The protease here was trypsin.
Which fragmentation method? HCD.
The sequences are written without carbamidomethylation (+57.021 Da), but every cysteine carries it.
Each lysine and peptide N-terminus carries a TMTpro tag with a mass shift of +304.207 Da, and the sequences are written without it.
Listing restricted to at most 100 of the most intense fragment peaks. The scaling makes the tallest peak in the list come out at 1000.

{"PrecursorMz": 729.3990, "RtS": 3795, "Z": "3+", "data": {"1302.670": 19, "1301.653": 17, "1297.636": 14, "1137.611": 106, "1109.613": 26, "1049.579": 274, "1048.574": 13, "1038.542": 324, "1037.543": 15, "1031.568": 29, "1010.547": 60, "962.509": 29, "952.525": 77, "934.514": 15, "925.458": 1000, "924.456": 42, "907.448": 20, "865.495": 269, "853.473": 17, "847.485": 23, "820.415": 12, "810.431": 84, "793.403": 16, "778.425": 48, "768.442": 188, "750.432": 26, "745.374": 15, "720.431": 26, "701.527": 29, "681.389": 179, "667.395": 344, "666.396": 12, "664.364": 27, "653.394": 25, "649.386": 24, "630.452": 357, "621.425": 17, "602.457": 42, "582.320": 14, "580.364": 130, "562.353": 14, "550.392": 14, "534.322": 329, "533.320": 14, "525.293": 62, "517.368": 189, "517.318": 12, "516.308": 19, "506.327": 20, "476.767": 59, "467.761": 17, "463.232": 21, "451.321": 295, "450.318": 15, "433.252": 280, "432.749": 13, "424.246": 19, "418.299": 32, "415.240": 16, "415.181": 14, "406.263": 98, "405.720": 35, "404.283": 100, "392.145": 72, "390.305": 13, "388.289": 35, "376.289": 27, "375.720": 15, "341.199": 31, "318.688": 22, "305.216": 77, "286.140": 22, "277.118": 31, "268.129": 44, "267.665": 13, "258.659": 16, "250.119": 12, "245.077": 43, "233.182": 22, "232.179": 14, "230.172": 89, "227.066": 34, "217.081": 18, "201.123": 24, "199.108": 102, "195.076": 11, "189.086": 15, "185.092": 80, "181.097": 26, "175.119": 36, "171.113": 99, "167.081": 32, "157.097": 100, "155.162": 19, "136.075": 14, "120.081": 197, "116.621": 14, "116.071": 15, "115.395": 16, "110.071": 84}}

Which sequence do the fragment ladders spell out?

Converting the precursor at m/z 729.3990 (3+) to neutral mass gives 2185.175 Da.

y fragments, read from the C-terminus, starting with one water and one proton (19.018):
y1 451.321: +432.303 = K(+304.21)
y2 580.364: +129.043 = E
y3 667.395: +87.031 = S
y4 768.442: +101.047 = T
y5 865.495: +97.053 = P
y6 952.525: +87.030 = S
y7 1049.579: +97.054 = P
The gap from the last y ion to the whole peptide (MH+) is 1136.60, which corresponds to residues left unassigned

The b series goes from the N-terminus, and its starting value is a proton (1.007):
b1 406.263: +405.256 = T with the terminal +304.21
b2 534.322: +128.059 = Q
b3 681.389: +147.067 = F
b4 810.431: +129.042 = E
b5 925.458: +115.027 = D
b6 1038.542: +113.084 = L/I
b7 1137.611: +99.069 = V

The peptide TQFEDLVPSPTSEK is the match, with a theoretical mass of 2185.176 Da. The mass differences alone cannot distinguish L from I.

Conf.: 99%
Identified fragments:
  451.321 y1
  580.364 y2
  667.395 y3
  768.442 y4
  865.495 y5
  433.252 y5++
  952.525 y6
  476.767 y6++
  1049.579 y7
  525.293 y7++
  406.263 b1
  534.322 b2
  681.389 b3
  810.431 b4
  925.458 b5
  1038.542 b6
  1137.611 b7
  562.353 y2-H2O
  649.386 y3-H2O
  750.432 y4-H2O
  375.720 y4-H2O++
  847.485 y5-H2O
  424.246 y5-H2O++
  934.514 y6-H2O
  467.761 y6-H2O++
  1031.568 y7-H2O
  516.308 b2-H2O
  664.364 b3-NH3
  793.403 b4-NH3
  907.448 b5-H2O
  506.327 a2
  653.394 a3
  1010.547 a6
  1109.613 a7
  157.097 internal PS-CO
  167.081 internal PS-H2O
  171.113 internal PT-CO
  181.097 internal PT-H2O
  185.092 internal PS
  189.086 internal TS
  199.108 internal PT
  217.081 internal SE
  227.066 internal ED-H2O
  245.077 internal ED
  268.129 internal SPT-H2O
  277.118 internal FE
  286.140 internal SPT
  392.145 internal FED
  415.181 internal PTSE
  120.081 imm. F
  305.216 intact tag